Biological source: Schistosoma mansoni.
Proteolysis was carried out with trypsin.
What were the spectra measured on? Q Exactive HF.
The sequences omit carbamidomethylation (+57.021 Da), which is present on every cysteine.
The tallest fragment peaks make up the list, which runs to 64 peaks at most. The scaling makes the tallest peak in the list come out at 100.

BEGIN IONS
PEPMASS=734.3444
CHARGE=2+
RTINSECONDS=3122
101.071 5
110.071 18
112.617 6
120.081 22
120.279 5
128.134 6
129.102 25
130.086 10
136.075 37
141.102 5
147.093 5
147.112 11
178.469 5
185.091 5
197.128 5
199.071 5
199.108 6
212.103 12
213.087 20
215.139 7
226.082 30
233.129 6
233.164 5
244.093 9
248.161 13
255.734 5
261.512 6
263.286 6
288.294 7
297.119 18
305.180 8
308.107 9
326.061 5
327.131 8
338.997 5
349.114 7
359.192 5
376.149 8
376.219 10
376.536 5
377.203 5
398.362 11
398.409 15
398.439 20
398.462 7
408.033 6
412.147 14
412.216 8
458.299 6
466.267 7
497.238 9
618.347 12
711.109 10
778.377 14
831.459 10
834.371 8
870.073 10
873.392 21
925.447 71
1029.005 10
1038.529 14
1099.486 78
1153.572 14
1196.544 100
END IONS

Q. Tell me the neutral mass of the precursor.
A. 1466.674 Da. Working: subtract the proton mass 1.00728 from the m/z, then multiply by 2.

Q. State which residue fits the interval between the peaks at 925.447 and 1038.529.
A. The gap is 113.082, which matches leucine or isoleucine (L/I), residue mass 113.084.

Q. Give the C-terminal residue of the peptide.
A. K, that is, lysine.

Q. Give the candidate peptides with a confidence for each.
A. ENADIFCIQETK
Confidence: very high, 99%

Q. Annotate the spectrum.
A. 101.071 [Q immonium]; 120.081 [F immonium]; 129.102 [y1-18]; 130.086 [y1-17]; 147.112 [y1]; 226.082 [b2-18]; 244.093 [b2]; 248.161 [y2]; 297.119 [b3-18]; 359.192 [y3-18]; 377.203 [y3]; 412.147 [b4-18]; 618.347 [y5]; 778.377 [y6]; 925.447 [y7]; 1038.529 [y8]
Further peaks fit a co-eluting peptide: YPDPNIKPNDTIQVDIATGK/3 at m/z 733.71, with 305.180 [y3]; 376.149 [b3]; 376.219 [y4]; 831.459 [y8]